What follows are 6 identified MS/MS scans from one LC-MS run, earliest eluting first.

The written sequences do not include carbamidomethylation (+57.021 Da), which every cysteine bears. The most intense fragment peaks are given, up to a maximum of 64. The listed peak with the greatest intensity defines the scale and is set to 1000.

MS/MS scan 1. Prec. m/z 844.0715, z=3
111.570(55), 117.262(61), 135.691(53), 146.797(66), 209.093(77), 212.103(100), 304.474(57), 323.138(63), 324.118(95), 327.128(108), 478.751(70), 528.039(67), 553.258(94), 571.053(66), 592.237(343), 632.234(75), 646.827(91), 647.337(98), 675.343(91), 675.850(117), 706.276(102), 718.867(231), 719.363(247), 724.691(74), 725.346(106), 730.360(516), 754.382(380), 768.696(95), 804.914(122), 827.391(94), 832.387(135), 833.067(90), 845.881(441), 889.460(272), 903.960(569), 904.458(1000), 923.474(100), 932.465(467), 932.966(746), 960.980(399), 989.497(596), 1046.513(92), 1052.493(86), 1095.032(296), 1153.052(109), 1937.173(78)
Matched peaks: 478.751 [y8++] | 646.827 [y12++] | 675.343 [y13++] | 718.867 [y14++] | 754.382 [y15++] | 804.914 [y16++] | 903.960 [y18++] | 932.465 [y19++] | 960.980 [y20++] | 989.497 [y21++] | 1046.513 [y22++] | 1095.032 [y23++] | 730.360 [y23+++] | 923.474 [y19-H2O++] | 209.093 [b2-H2O+] | 324.118 [b3-H2O+] | 592.237 [b6-H2O+] | 706.276 [b8-H2O+] | 212.103 [internal PN] | 327.128 [internal DPN] | 675.850 [y13++ isotope] | 719.363 [y14++ isotope] | 904.458 [y18++ isotope] | 932.966 [y19++ isotope]
Proposed peptide: EPDPNGGGPTTASGPPAAAEEAQRPR
Match probability: 90%
Alternatives: none close

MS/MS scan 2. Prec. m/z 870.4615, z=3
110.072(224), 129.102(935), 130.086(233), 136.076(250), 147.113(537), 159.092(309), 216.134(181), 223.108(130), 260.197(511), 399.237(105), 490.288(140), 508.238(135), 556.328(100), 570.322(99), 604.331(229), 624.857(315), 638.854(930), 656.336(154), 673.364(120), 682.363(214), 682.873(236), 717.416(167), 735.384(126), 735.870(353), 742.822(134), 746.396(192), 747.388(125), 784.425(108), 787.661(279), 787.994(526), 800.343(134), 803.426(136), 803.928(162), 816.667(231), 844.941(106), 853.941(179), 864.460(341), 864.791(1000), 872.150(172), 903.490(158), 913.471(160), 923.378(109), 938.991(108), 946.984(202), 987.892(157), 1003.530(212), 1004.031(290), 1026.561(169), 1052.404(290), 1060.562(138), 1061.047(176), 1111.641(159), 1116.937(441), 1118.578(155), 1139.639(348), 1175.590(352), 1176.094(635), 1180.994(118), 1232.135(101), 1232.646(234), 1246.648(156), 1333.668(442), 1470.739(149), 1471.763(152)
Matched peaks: 147.113 [y1+] | 260.197 [y2+] | 490.288 [y4+] | 604.331 [y5+] | 717.416 [y6+] | 903.490 [y7+] | 1118.578 [y9+] | 1246.648 [y10+] | 1333.668 [y11+] | 1470.739 [y12+] | 735.870 [y12++] | 399.237 [b3+] | 656.336 [b5+] | 784.425 [b6+] | 913.471 [b7+] | 1026.561 [b8+] | 1139.639 [b9+] | 570.322 [b9++] | 638.854 [b10++] | 682.363 [b11++] | 746.396 [b12++] | 803.426 [b13++] | 853.941 [b14++] | 946.984 [b15++] | 1003.530 [b16++] | 1060.562 [b17++] | 1175.590 [b19++] | 1232.135 [b20++] | 129.102 [y1-H2O+] | 130.086 [y1-NH3+] | 673.364 [b11-H2O++] | 844.941 [b14-H2O++] | 1111.641 [a9+] | 864.460 [parent-H2O+++] | 864.791 [parent-NH3+++] | 110.072 [immonium H] | 159.092 [immonium W] | 803.928 [b13++ isotope] | 1004.031 [b16++ isotope] | 1176.094 [b19++ isotope] | 1232.646 [b20++ isotope]
Proposed peptide: RLEQEKELLHSQNTWLNTELK
Match probability: 99%
Alternatives: none close

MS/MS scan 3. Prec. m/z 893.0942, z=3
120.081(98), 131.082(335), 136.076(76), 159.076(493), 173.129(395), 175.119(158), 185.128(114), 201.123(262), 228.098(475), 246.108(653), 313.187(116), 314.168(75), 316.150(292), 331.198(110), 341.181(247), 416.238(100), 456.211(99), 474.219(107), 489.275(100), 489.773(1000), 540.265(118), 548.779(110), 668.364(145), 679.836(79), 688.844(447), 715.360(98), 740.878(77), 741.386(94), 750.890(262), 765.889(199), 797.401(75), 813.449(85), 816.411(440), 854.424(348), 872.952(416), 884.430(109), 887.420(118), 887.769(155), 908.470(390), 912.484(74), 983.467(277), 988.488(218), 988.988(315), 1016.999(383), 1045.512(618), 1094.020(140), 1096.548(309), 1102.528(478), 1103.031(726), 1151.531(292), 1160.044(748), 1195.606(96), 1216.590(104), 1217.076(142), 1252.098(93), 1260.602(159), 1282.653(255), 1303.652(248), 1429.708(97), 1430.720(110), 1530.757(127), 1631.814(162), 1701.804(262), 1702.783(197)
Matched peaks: 175.119 [y1+] | 540.265 [y4+] | 668.364 [y5+] | 797.401 [y6+] | 854.424 [y7+] | 983.467 [y8+] | 1096.548 [y9+] | 548.779 [y9++] | 1282.653 [y11+] | 1429.708 [y12+] | 715.360 [y12++] | 1530.757 [y13+] | 765.889 [y13++] | 1631.814 [y14+] | 816.411 [y14++] | 872.952 [y15++] | 908.470 [y16++] | 988.488 [y17++] | 1016.999 [y18++] | 1045.512 [y19++] | 1102.528 [y20++] | 1160.044 [y21++] | 1216.590 [y22++] | 159.076 [b2+] | 246.108 [b3+] | 474.219 [b5+] | 1094.020 [y20-NH3++] | 1151.531 [y21-NH3++] | 228.098 [b3-H2O+] | 341.181 [b4-H2O+] | 456.211 [b5-H2O+] | 131.082 [a2+] | 887.420 [parent-NH3+++] | 173.129 [internal SL-CO] | 185.128 [internal AL] | 201.123 [internal SL] | 316.150 [internal SLD] | 120.081 [immonium F] | 988.988 [y17++ isotope] | 1103.031 [y20++ isotope] | 1430.720 [y12+ isotope]
Proposed peptide: SASLDNGGCALTTFSVLEGEKNNHR
Match probability: 99%
Alternatives: none close

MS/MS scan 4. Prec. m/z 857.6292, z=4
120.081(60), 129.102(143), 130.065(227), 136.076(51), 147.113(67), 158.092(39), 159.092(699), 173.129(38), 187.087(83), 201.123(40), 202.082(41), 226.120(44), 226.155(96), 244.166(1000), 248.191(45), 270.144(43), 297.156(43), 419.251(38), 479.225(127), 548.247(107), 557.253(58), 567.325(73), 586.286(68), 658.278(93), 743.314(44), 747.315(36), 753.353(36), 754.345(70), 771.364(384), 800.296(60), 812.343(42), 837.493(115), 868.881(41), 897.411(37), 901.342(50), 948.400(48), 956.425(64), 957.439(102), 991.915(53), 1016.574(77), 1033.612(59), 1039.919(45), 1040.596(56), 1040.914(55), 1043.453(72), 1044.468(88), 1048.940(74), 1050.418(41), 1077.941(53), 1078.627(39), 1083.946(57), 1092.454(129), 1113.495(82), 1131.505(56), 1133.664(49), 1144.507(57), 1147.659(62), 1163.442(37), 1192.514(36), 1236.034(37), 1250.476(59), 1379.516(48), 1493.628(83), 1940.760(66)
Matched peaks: 147.113 [y1+] | 244.166 [y2+] | 743.314 [y6+] | 956.425 [y9+] | 1043.453 [y10+] | 1144.507 [y11+] | 1493.628 [y14+] | 747.315 [y14++] | 948.400 [y17++] | 991.915 [y18++] | 1048.940 [y19++] | 1092.454 [y20++] | 1192.514 [y22++] | 1236.034 [y23++] | 658.278 [b6+] | 771.364 [b7+] | 957.439 [b8+] | 479.225 [b8++] | 1044.468 [b9+] | 1131.505 [b10+] | 129.102 [y1-H2O+] | 226.155 [y2-H2O+] | 1083.946 [y20-NH3++] | 297.156 [b3-NH3+] | 753.353 [b7-H2O+] | 754.345 [b7-NH3+] | 1113.495 [b10-H2O+] | 557.253 [b10-H2O++] | 158.092 [a2+] | 173.129 [internal SL-CO] | 201.123 [internal SL] | 202.082 [internal SN] | 120.081 [immonium F] | 159.092 [immonium W]
Proposed peptide: NAKNDDLWSSLSNSCLESDFTSGGVCHSDPK
Match probability: 99%
Alternatives: none close

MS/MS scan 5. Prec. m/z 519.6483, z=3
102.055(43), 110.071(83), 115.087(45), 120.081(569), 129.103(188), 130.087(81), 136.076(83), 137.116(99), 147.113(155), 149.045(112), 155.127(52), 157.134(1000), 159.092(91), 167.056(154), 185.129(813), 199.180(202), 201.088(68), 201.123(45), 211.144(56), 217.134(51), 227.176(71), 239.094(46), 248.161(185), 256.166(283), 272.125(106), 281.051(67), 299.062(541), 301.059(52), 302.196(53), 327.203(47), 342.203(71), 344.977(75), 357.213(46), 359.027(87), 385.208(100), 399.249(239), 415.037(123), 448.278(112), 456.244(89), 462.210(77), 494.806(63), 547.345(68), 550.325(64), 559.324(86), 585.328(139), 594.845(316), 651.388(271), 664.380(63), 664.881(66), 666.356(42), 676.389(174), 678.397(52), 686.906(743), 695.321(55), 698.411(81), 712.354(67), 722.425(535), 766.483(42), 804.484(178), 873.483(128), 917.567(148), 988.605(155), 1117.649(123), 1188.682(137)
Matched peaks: 147.113 [y1+] | 248.161 [y2+] | 448.278 [y4+] | 547.345 [y5+] | 676.389 [y6+] | 804.484 [y7+] | 917.567 [y8+] | 988.605 [y9+] | 494.806 [y9++] | 1117.649 [y10+] | 559.324 [y10++] | 1188.682 [y11+] | 594.845 [y11++] | 651.388 [y12++] | 686.906 [y13++] | 722.425 [y14++] | 185.129 [b2+] | 256.166 [b3+] | 129.103 [y1-H2O+] | 130.087 [y1-NH3+] | 550.325 [y10-H2O++] | 678.397 [y13-NH3++] | 157.134 [a2+] | 201.088 [internal AE] | 201.123 [internal SL] | 272.125 [internal AEA] | 327.203 [internal AALA] | 357.213 [internal KEV] | 385.208 [internal ALAE] | 102.055 [immonium E]
Proposed peptide: LAALAEALKEVSLTK
Match probability: 99%
Alternatives: none close

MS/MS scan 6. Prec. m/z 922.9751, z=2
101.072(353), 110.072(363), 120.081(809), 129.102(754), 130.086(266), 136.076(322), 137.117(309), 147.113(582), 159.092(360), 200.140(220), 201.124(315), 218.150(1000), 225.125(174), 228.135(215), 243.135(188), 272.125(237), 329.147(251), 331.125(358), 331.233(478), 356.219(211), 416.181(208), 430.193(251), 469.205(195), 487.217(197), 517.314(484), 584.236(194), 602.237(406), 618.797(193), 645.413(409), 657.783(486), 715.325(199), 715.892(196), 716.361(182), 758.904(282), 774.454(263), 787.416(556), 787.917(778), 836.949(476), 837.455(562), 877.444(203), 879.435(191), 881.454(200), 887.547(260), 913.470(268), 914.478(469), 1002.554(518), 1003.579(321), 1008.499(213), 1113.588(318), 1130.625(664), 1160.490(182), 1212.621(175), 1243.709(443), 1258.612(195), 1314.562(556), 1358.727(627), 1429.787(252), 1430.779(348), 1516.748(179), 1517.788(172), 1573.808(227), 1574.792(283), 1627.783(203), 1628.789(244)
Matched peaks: 147.113 [y1+] | 218.150 [y2+] | 331.233 [y3+] | 517.314 [y4+] | 645.413 [y5+] | 774.454 [y6+] | 887.547 [y7+] | 1002.554 [y8+] | 1130.625 [y9+] | 1243.709 [y10+] | 1358.727 [y11+] | 1429.787 [y12+] | 758.904 [y13++] | 1573.808 [y14+] | 787.416 [y14++] | 836.949 [y15++] | 272.125 [b3+] | 329.147 [b4+] | 416.181 [b5+] | 487.217 [b6+] | 602.237 [b7+] | 715.325 [b8+] | 1627.783 [b15+] | 129.102 [y1-H2O+] | 130.086 [y1-NH3+] | 200.140 [y2-H2O+] | 201.124 [y2-NH3+] | 1113.588 [y9-NH3+] | 469.205 [b6-H2O+] | 584.236 [b7-H2O+] | 225.125 [internal LE-H2O] | 243.135 [internal LE] | 331.125 [internal GSAD] | 101.072 [immonium Q] | 159.092 [immonium W] | 787.917 [y14++ isotope] | 837.455 [y15++ isotope] | 1430.779 [y12+ isotope] | 1628.789 [b15+ isotope]
Proposed peptide: GDVGSADIQDLEKWLAK
Match probability: 99%
Alternatives: none close

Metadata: The sample derives from Homo sapiens. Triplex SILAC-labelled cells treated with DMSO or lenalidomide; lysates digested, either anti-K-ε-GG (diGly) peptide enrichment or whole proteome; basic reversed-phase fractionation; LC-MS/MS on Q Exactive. The digest was prepared with trypsin. Acquired with HCD fragmentation.